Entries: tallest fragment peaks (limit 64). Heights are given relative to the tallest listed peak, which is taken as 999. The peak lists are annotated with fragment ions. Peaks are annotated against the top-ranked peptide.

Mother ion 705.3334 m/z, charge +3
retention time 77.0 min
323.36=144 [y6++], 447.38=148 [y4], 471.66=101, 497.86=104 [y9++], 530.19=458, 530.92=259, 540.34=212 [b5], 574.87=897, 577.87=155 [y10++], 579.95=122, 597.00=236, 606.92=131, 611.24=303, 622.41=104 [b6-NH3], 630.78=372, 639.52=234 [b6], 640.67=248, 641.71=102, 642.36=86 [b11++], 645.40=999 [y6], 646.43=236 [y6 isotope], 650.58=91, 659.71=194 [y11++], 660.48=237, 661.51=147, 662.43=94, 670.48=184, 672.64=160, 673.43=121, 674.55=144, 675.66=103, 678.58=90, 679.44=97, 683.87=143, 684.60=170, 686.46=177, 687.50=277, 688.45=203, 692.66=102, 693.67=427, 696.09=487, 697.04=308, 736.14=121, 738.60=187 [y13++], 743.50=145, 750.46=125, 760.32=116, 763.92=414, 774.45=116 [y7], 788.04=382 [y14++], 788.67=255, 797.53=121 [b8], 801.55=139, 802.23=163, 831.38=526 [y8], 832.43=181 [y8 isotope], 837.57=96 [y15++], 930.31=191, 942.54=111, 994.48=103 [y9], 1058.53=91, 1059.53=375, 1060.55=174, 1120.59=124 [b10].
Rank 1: QIQAVVASYC(cam)YGEPTSGQR
Confidence: fairly confident
Mods: carbamidomethylation on C10; Formula: C90H140N26O31S; Calculated mass: 2112.9899 Da; Backbone bonds with an ion: 10 of 18; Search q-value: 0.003; Order not shown by the fragments: Q1-A4, A7-S8, P14-T15, S16-R19

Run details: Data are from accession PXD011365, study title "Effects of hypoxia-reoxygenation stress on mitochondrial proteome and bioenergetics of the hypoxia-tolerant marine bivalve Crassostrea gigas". Sample: Magallana gigas. Sample details: material: gill mitochondria; extract: phosphoprotein-enriched mitochondrial proteins. Protease for the digest: trypsin. The technique used to fragment the peptides was CID. Fragments were measured at unit resolution, so match them within 0.5 m/z.